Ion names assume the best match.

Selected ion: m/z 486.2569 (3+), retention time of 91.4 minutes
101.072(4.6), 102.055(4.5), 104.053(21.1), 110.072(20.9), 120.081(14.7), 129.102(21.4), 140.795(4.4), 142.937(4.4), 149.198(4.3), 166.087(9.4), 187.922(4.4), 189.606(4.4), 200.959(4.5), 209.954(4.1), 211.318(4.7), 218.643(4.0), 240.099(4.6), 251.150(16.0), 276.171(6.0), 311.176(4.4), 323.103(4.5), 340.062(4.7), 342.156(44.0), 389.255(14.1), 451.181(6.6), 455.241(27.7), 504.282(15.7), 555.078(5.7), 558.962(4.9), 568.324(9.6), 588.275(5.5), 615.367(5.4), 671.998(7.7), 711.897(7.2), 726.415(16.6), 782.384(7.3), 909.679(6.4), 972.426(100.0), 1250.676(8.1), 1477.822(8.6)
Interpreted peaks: y2 (342.156), y3 (455.241), y4 (568.324), b2 (276.171), b3 (389.255), b4 (504.282), immonium Q (101.072), immonium E (102.055), immonium H (110.072), immonium F (120.081)
Possible peptides:
1) KFIDEQQILHW	confident
Mods: none; Formula: C69H101N17O18; Calculated mass: 1455.7510 Da; Precursor error: -1.5 ppm; Matched intensity: 34%; Backbone bonds with an ion: 6 of 10; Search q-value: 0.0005; Protein's organism: Homo sapiens; Measured neutral mass: 1455.749 Da

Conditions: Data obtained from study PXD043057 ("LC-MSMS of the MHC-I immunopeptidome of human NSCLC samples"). The origin of the sample is Homo sapiens. The sample: material: lung tumor tissue; clinical group: non-small cell lung carcinoma; extract: MHC class I immunoprecipitation (W6/32), eluted peptides. Enzyme: none (no digestion step). Note that the instrument was orbitrap.